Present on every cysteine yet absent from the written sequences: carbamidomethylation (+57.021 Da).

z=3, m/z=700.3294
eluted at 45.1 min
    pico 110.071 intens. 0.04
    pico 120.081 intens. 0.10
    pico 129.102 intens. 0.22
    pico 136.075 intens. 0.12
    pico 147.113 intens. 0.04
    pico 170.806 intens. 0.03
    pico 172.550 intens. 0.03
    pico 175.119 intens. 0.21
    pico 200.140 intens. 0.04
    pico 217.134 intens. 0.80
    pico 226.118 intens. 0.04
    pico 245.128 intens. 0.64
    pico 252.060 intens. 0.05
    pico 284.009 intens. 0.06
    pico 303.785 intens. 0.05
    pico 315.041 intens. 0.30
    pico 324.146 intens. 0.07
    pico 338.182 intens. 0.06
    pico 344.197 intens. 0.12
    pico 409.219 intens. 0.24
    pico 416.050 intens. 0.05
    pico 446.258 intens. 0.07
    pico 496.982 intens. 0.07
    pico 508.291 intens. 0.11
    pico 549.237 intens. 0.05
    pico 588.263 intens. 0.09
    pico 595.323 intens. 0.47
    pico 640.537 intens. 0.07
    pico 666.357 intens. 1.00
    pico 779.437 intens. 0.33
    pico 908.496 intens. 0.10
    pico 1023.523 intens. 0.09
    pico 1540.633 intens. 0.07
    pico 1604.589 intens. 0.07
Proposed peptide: PFVEDDMDKNEIASVAYR
Estimated confidence: very high, 99%
Close rivals: nothing close
Elemental formula: C91H139N23O32S; Precursor error: -0.6 ppm; Matched intensity: 73%; Backbone bonds with an ion: 10 of 17; Taxon: Homo sapiens
Marked peaks:
  666.36 y6
  217.13 a2
  245.13 b2
  595.32 y5
  779.44 y7
  409.22 y3
  175.12 y1
  344.20 b3
  136.08 immonium Y
  508.29 y4
  120.08 immonium F
  588.26 b5
  338.18 y2

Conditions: Sample organism: Homo sapiens. Fragmentation was carried out by HCD.